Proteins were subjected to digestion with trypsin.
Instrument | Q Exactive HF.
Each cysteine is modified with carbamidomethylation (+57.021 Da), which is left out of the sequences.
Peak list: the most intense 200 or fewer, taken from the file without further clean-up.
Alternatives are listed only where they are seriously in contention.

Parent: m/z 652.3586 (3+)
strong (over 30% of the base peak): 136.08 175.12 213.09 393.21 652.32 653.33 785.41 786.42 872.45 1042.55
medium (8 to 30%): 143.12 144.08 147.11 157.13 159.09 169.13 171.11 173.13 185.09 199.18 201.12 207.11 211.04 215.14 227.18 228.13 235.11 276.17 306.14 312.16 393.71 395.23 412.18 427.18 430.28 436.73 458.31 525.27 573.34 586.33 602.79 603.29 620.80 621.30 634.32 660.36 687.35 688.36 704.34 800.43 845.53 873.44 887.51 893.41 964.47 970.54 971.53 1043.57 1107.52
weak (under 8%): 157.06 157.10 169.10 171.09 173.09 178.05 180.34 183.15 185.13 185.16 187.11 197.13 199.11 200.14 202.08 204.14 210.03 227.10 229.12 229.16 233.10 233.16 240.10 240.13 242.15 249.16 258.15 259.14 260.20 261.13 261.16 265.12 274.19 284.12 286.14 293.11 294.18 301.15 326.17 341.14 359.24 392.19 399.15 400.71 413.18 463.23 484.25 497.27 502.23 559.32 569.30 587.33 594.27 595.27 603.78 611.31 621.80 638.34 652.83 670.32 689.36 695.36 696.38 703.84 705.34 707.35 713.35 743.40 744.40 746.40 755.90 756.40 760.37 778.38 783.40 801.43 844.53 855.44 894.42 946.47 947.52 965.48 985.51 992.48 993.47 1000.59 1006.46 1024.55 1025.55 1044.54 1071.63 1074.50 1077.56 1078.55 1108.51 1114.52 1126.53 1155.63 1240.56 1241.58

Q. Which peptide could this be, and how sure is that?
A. FKPDAQIIGLSPDEAVVR, confident

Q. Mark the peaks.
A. y1 (175.12); y2 (274.19); y5 (573.34); y6 (688.36); y7 (785.41); y7²⁺ (393.21); y8 (872.45); y8²⁺ (436.73); y10 (1042.55); y11 (1155.63); b2 (276.17); b6 (687.35); b7 (800.43); b9 (970.54); y10-H2O (1024.55); b2-NH3 (259.14); b6-NH3 (670.32); b7-NH3 (783.40); int(GLS-H2O) (240.13); int(GLS) (258.15); int(PDA) (284.12); int(PDAQ) (412.18); int(PDAQI) (525.27); int(PDEAVV) (611.31); y7²⁺ isotope (393.71); int(PDAQ) isotope (413.18); y6 isotope (689.36); y7 isotope (786.42); b7 isotope (801.43); y8 isotope (873.44); y10-H2O isotope (1025.55)